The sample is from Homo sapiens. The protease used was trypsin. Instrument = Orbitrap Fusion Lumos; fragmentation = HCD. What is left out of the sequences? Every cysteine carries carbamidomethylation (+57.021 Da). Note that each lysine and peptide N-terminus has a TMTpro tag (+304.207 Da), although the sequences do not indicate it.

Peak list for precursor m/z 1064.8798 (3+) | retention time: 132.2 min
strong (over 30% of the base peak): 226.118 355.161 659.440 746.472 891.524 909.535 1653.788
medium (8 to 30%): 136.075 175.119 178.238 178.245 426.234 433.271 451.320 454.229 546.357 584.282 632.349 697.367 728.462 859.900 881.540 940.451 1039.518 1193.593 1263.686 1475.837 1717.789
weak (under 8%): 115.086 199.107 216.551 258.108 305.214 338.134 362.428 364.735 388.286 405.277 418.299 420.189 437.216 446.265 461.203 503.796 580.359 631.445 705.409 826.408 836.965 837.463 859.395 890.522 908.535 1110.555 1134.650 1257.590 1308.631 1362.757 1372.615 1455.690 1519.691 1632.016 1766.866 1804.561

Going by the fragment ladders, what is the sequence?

From precursor m/z 1064.8798 and charge 3+, the neutral mass comes to 3191.618 Da.

y-ion ladder, read starting at the C-terminus, from H2O plus a proton (19.018):
y1 175.119: +156.101 = R
y3 437.216: +262.097 = possibly D + F, or M + M (order not shown)
y4 584.282: +147.066 = F
y5 697.367: +113.085 = L/I
y6 826.408: +129.041 = E
y7 940.451: +114.043 = N
y8 1039.518: +99.067 = V
y9 1110.555: +71.037 = A
y10 1257.590: +147.035 = M(+15.99)
y11 1372.615: +115.025 = D
y12 1519.691: +147.076 = F
y14 1717.789: +198.098 = possibly P + T (order not shown)
Mass difference, last y ion to MH+: 1474.84 = a gap, left open

b fragments, read from the N-terminus, starting with one proton (1.007):
b1 433.271: +432.264 = Q with the terminal +304.21
b2 546.357: +113.086 = L/I
b3 659.440: +113.083 = L/I
b4 746.472: +87.032 = S
b5 909.535: +163.063 = Y
b7 1134.650: +225.115 = possibly P + Q (order not shown)
b8 1263.686: +129.036 = E
b9 1362.757: +99.071 = V
b10 1475.837: +113.080 = L/I

The steps fix QLLSY[225.115 Da]EVL[198.098 Da]FDM(+15.99)AVNELF[262.097 Da]R, where a mass stands for residues that they leave open. Any L could be I.

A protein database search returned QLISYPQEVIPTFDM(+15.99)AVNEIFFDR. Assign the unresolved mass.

225.115 Da is PQ, whose residues add up to 225.111.
198.098 Da is PT, whose residues add up to 198.100.
262.097 Da is FD, whose residues add up to 262.095.
The whole peptide comes to 3191.617 Da, against 3191.618 measured.

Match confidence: 0.99
Peak annotations: 909.54 b5 | 355.16 internal-PQE | 891.52 b5-H2O | 226.12 internal-PQ | 659.44 b3 | 746.47 b4 | 1653.79 y14-CH4SO | 546.36 b2 | 728.46 b4-H2O | 1717.79 y14 | 881.54 a5 | 940.45 y7 | 136.08 imm(Y) | 454.23 internal-PQEV | 433.27 b1 | 1263.69 b8 | 859.90 y14^2+ 13C | 584.28 y4 | 1193.59 y10-CH4SO | 697.37 y5 | 1039.52 y8 | 1475.84 b10 | 175.12 y1 | 199.11 internal-PT | 1257.59 y10 | 859.40 y14^2+ | 1110.56 y9 | 437.22 y3 | 1362.76 b9 | 1372.62 y11 | 826.41 y6 | 258.11 internal-QE | 461.20 internal-PTFD | 1766.87 y15-CH4SO | 1455.69 y12-CH4SO | 631.45 a3 | 1519.69 y12 | 1134.65 b7 | 405.28 a1 | 420.19 y3-NH3 | 305.21 intact tag